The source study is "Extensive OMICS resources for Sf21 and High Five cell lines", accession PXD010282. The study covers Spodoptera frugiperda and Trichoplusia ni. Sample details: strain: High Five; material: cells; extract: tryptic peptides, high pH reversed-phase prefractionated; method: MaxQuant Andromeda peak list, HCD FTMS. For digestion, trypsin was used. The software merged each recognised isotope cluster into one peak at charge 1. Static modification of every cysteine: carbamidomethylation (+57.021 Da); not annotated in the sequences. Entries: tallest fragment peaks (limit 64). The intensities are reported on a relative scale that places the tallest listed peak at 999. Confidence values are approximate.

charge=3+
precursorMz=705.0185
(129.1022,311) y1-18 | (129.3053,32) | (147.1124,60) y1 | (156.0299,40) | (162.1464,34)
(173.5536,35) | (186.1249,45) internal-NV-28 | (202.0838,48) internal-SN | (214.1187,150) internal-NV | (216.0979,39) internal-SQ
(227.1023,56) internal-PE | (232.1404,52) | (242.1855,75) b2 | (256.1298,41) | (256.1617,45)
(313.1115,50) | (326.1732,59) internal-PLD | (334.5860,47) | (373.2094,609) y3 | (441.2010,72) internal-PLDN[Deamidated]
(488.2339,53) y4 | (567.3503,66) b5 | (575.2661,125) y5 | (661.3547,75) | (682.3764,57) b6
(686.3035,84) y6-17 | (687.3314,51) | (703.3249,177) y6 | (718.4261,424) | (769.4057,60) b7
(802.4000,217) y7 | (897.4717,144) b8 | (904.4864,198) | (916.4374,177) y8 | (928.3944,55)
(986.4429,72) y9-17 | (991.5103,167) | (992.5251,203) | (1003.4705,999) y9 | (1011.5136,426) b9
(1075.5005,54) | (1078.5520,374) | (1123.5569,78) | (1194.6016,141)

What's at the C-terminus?
Lysine, i.e. K.

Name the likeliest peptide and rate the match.
1. KLPLDN[Deamidated]SQNVSNVQSDPEK - 0.98

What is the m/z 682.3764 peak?
m/z: 682.3764 | Ion: b6 | Description: the first 6 residues (KLPLDN), charge 1+

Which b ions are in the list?
b2, b5, b6, b7, b8 and b9.

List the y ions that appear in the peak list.
y1, y3, y4, y5, y6, y7, y8 and y9.

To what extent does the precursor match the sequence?
The error is +0.1 ppm relative to the theoretical m/z of 705.0184.